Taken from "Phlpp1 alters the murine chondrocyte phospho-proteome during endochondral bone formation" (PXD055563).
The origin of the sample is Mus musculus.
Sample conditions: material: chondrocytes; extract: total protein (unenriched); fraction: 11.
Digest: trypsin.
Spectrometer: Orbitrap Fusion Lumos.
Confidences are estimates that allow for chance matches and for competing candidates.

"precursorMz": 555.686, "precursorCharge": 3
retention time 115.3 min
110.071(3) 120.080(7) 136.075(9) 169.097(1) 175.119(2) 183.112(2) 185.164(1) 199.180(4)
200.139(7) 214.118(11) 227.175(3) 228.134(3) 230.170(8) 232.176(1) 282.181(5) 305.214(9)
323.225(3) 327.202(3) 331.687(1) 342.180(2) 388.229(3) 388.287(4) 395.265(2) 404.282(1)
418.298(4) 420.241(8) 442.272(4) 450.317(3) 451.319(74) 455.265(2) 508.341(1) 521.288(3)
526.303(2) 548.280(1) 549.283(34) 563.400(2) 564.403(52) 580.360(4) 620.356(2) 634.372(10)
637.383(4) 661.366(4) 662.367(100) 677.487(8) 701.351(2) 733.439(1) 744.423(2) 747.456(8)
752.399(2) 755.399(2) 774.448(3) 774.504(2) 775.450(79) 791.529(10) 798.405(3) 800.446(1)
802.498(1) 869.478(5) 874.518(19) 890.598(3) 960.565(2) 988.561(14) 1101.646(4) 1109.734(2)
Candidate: [TMTpro]-DQ[Deamidated]LIVNLLK[TMTpro] (99%)
Modified residues: a TMTpro tag on the N-terminus, deamidation on Q2 and a TMTpro tag on K9
Chemical formula: C64[13C]14H135N13[15N]4O21
Calculated mass: 1664.0370 Da
Intensity explained: 80%
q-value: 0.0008
Protein match: L-lactate dehydrogenase A chain (Ldha, P06151)
Location: 6-14
Precursor neutral mass: 1664.036 Da
Interpreted peaks:
451.319,y1
564.403,y2
677.487,y3
791.529,y4
890.598,y5
420.241,b1
549.283,b2
662.367,b3
775.450,b4
874.518,b5
988.561,b6
1101.646,b7
774.504,y4-NH3
521.288,a2
634.372,a3
747.456,a4
960.565,a6
199.180,int LI-CO
200.139,int NL-CO
214.118,int VN
227.175,int LI
228.134,int NL
327.202,int IVN
305.214,cleaved tag